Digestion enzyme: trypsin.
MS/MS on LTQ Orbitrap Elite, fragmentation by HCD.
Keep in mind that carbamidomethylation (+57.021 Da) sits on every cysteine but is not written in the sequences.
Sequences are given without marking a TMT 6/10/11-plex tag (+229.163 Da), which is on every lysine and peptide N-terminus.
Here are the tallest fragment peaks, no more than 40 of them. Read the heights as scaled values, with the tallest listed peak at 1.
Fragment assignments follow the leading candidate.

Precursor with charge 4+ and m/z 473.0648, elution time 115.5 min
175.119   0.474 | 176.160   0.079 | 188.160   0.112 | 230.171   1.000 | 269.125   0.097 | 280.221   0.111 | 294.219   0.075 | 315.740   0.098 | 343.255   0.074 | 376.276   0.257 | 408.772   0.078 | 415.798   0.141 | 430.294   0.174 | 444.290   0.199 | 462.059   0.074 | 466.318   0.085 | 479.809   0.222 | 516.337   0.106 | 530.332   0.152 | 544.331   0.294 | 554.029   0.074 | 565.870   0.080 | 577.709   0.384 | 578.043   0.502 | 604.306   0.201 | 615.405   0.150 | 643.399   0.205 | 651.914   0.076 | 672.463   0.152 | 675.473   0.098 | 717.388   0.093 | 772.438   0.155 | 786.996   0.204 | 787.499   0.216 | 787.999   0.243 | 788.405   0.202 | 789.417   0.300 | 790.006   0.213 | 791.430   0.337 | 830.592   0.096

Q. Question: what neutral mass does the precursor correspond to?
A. Using (m/z − 1.00728) × 4, the mass is 1888.230 Da.

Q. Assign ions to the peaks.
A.
tag ion: 230.171
b1(2+): 294.219
y1: 376.276
b4(2+): 408.772
y3(2+): 415.798
b5(2+): 444.290
y4(2+): 466.318
b6(2+): 479.809
b7(2+): 530.332
y7(2+): 565.870
y9-17(2+): 643.399
y9(2+): 651.914
y3: 830.592

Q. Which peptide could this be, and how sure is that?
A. KATGAATPKK
ID confidence: 99%

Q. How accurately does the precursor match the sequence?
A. The deviation from the calculated m/z of 473.0643 is +1.0 ppm.